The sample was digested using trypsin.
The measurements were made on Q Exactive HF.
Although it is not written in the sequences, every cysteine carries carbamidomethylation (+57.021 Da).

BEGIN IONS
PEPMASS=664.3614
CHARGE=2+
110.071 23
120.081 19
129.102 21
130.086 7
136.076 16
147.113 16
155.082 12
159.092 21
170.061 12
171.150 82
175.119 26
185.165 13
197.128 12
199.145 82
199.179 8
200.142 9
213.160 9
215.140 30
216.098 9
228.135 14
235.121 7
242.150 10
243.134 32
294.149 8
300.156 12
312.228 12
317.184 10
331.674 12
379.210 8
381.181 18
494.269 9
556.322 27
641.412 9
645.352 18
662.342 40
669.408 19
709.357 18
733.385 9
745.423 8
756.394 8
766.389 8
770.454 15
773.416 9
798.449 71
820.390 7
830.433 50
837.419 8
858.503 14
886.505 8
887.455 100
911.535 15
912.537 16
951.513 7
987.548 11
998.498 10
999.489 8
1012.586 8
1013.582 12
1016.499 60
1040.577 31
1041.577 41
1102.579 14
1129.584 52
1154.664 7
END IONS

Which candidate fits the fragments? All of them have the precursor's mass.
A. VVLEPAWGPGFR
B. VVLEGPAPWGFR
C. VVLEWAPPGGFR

B
b and y ions with a match: 7 for A, 10 for B and 7 for C.

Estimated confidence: high
Peaks accounted for: {"immonium F": 120.081, "internal GP": 155.082, "immonium W": 159.092, "a2": 171.150, "y1": 175.119, "internal VL-CO": 185.165, "b2": 199.145, "internal VL": 213.160, "internal LE-CO": 215.140, "internal LE": 243.134, "internal LEG": 300.156, "b3": 312.228, "y3": 379.210, "y5": 662.342, "y6": 733.385, "b8-H2O": 745.423, "y7": 830.433, "y8": 887.455, "y9": 1016.499, "y10": 1129.584}